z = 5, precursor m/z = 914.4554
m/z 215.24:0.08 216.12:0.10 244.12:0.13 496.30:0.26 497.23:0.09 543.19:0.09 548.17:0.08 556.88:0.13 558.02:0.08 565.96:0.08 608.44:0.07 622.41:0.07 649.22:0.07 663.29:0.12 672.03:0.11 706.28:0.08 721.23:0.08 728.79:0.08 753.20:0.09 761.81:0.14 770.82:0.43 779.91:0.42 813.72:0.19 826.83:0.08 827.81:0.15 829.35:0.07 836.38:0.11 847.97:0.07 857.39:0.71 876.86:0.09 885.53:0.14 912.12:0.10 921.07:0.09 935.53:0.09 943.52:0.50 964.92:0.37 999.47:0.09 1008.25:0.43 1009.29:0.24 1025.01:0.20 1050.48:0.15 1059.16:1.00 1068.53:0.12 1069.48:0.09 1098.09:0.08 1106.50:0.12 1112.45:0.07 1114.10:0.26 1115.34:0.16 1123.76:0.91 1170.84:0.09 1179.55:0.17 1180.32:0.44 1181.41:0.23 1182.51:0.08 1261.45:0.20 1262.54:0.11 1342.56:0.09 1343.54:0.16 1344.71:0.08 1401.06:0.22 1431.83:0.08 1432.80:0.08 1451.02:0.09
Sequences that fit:
1) ENLNSDRGPM(ox)LVNTLVDYYLETSSQPALHILTTLQEPHDK, 0.99
Modified residues: oxidation on M10
Calculated mass: 4567.2541 Da
Share of listed intensity explained: 39%
Backbone bonds with an ion: 18 of 39
Protein match: Hamartin (TSC1, Q92574)
Protein positions: 31-70
Taxon: Homo sapiens
Observed mass: 4567.241 Da
Order taken from the database: E1-N2, L3-R7, G8-M10, T14-L15, D17-Y18, L20-T22, P26-L28, H29-L31, T32-L34, Q35-E36, P37-K40
Assigned peaks: 857.39 = y15++ | 1008.25 = y18++ | 964.92 = y17++ | 1114.10 = y20-H2O++ | 496.30 = y4 | 1261.45 = y22++ | 1179.55 = y21++ | 1050.48 = y9-H2O | 885.53 = b16++ | 244.12 = b2 | 1106.50 = b19++ | 1068.53 = y9 | 672.03 = b12++ | 836.38 = b15++ | 216.12 = a2 | 1342.56 = b12 | 1170.84 = y21-H2O++ | 753.20 = y6 | 497.23 = y4 iso1 | 1069.48 = y9 iso1 | 921.07 = y16++ | 1432.80 = y12 iso1 | 1431.83 = y12 | 565.96 = b10++ | 728.79 = b13++ | 1112.45 = b10-H2O | 622.41 = b11++ | 608.44 = y5-NH3 | 829.35 = b7

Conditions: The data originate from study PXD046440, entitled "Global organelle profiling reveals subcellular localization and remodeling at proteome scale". The study's record names Homo sapiens and Human coronavirus OC43. Conditions of this sample: strain: HEK293; material: cells. Proteins were digested with trypsin. The instrument was Orbitrap Fusion Lumos, and the fragmentation method was HCD. Low-resolution MS/MS; allow 0.5 m/z on fragment masses.